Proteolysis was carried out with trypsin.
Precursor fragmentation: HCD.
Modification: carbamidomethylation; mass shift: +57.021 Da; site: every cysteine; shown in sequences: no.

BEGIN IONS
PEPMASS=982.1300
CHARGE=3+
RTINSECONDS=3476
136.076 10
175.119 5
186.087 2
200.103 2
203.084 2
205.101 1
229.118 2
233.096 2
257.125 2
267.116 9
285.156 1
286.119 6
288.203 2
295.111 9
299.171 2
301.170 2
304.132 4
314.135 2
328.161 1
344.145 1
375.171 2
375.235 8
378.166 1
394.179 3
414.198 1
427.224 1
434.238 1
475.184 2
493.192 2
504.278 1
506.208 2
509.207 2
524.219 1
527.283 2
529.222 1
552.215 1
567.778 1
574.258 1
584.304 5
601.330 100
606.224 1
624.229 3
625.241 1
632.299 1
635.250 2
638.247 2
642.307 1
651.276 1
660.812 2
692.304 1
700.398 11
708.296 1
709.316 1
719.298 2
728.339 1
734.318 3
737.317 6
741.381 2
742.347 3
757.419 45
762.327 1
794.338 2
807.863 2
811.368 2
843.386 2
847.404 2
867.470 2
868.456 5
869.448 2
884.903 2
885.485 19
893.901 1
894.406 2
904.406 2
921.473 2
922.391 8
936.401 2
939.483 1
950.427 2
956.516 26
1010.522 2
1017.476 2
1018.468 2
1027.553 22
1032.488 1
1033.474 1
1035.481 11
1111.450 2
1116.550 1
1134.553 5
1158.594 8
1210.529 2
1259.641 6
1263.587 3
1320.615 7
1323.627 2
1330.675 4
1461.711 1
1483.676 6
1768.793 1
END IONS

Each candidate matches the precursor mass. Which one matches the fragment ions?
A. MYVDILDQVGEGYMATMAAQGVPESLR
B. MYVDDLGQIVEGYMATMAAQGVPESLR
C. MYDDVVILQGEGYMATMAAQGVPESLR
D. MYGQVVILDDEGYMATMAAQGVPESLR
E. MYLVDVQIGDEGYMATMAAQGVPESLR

Option B.

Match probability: 90%
Peak annotations: 136.08 [Y immonium], 175.12 [y1], 186.09 [int. GQ], 200.10 [int. AQ], 203.08 [int. MA], 205.10 [int. TM-CO], 229.12 [int. DL], 233.10 [int. TM], 257.13 [int. AQG], 267.12 [a2], 285.16 [int. QGV], 286.12 [int. MAT-H2O], 288.20 [y2], 295.11 [b2], 299.17 [int. LGQ], 301.17 [y5²⁺], 304.13 [int. MAT], 314.14 [int. PES], 328.16 [int. AAQG], 344.15 [int. DDL], 375.17 [int. ATMA], 375.24 [y3], 378.17 [int. YVD], 394.18 [b3], 414.20 [int. DLGQ], 434.24 [y8-H2O²⁺], 493.19 [int. YVDD], 504.28 [y4], 509.21 [b4], 584.30 [y5-NH3], 601.33 [y5], 606.22 [b5-H2O], 624.23 [b5], 700.40 [y6], 737.32 [b6], 757.42 [y7], 794.34 [b7], 867.47 [y8-H2O], 868.46 [y8-NH3], 885.49 [y8], 894.41 [a8], 922.39 [b8], 939.48 [y9-NH3], 956.52 [y9], 1010.52 [y10-NH3], 1017.48 [b9-H2O], 1027.55 [y10], 1035.48 [b9], 1134.55 [b10], 1158.59 [y11], 1259.64 [y12], 1263.59 [b11], 1320.62 [b12], 1330.68 [y13], 1461.71 [y14], 1483.68 [b13], 1768.79 [b16-H2O]